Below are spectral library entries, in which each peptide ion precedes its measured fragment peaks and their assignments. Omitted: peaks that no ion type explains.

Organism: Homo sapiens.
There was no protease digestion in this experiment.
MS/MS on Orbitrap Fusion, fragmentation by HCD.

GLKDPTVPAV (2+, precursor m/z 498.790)
84.081[120] (imm(K-NH3)) | 86.096[208] (imm(L/I)) | 118.086[64] (y1) |
141.102[197] (PA-CO internal) | 143.118[84] (a2) | 169.097[363] (PA internal) |
171.113[54] (b2) | 189.124[54] (y2) | 244.129[70] (KD internal) |
286.177[948] (y3) | 404.732[64] (b8++) | 414.236[139] (b4) |
440.251[82] (b9++) | 693.393[93] (b7-H2O) | 711.404[999] (b7) |
826.467[45] (y8) | 879.493[62] (b9)
Probability: 0.99

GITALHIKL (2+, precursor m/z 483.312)
84.081[73] (imm(K-NH3)) | 86.096[548] (imm(L/I)) | 110.071[379] (imm(H)) |
132.102[62] (y1) | 143.118[999] (a2) | 145.097[58] (TA-CO internal) |
171.113[233] (b2) | 173.092[62] (TA internal) | 223.155[165] (LH-CO internal) |
251.150[202] (LH internal) | 254.150[66] (b3-H2O) | 260.197[133] (y2) |
272.161[61] (b3) | 322.187[136] (ALH internal) | 325.187[49] (b4-H2O) |
364.234[65] (LHI internal) | 373.281[50] (y3) | 398.258[177] (y7++) |
417.764[54] (b8++) | 423.235[223] (TALH internal) | 435.271[45] (ALHI internal) |
474.306[91] (prec-H2O++) | 510.340[126] (y4) | 593.341[53] (b6) |
623.424[84] (y5) | 694.461[115] (y6) | 706.424[63] (b7) |
795.508[398] (y7)
Probability: 0.99

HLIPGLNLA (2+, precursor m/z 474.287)
86.096[999] (imm(L/I)) | 87.055[141] (imm(N)) | 110.071[126] (imm(H)) |
155.081[42] (PG internal) | 200.139[69] (LN-CO internal) | 203.139[130] (y2) |
223.156[116] (a2) | 228.134[62] (LN internal) | 251.150[301] (b2) |
268.166[38] (IPG internal) | 300.156[22] (y3-NH3) | 316.200[37] (b6++) |
317.182[20] (y3) | 346.224[330] (b3-H2O) | 364.235[333] (b3) |
373.222[125] (b7++) | 382.209[124] (PGLN internal) | 429.764[237] (b8++) |
465.283[50] (prec-H2O++) | 495.294[33] (PGLNL internal) | 518.309[263] (b5) |
567.314[74] (y6-NH3) | 584.341[68] (y6) | 603.398[21] (a6) |
631.393[169] (b6) | 717.441[24] (a7) | 745.435[721] (b7)
Probability: 0.99